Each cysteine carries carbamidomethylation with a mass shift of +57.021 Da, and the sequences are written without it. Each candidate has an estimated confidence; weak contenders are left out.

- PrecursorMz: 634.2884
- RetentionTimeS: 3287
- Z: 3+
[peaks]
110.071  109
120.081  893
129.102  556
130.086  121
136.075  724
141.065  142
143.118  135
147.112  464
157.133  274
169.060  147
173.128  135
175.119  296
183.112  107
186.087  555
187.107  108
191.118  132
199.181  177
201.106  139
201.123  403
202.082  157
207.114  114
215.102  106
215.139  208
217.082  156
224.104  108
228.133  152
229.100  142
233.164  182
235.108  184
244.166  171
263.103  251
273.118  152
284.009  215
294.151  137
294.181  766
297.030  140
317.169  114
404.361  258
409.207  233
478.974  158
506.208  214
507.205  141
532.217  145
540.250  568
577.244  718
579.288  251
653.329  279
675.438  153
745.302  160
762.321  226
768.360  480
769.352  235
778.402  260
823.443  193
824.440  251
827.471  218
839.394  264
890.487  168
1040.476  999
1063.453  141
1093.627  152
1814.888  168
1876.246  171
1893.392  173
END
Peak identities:
| m/z | ion |
|---|---|
| 1040.476 | y9 |
| 120.081 | imm. F |
| 294.181 | y2 |
| 136.075 | imm. Y |
| 577.244 | b5 |
| 540.250 | y4 |
| 129.102 | y1-H2O |
| 186.087 | b2 |
| 768.360 | y6 |
| 147.112 | y1 |
| 653.329 | y5 |
| 839.394 | y7 |
| 263.103 | DF internal |
| 409.207 | y3 |
| 762.321 | b7 |
| 506.208 | NPMY internal |
| 235.108 | DF-CO internal |
| 745.302 | b7-NH3 |
| 202.082 | SN internal |
| 273.118 | SNA internal |
| 169.060 | b2-NH3 |
| 229.100 | PM internal |
| 201.106 | PM-CO internal |
| 130.086 | y1-NH3 |
| 187.107 | VS internal |
Likeliest peptide: ANPMYNAVSNADLMDFK
Estimated confidence: very high, 99%
Intensity explained: 58%
Protein's organism: Homo sapiens
Order taken from the database: A1-N2, P3-Y5, N6-A7, S9-N10

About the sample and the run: The sample comes from Homo sapiens. Digest: trypsin. Fragmentation = HCD.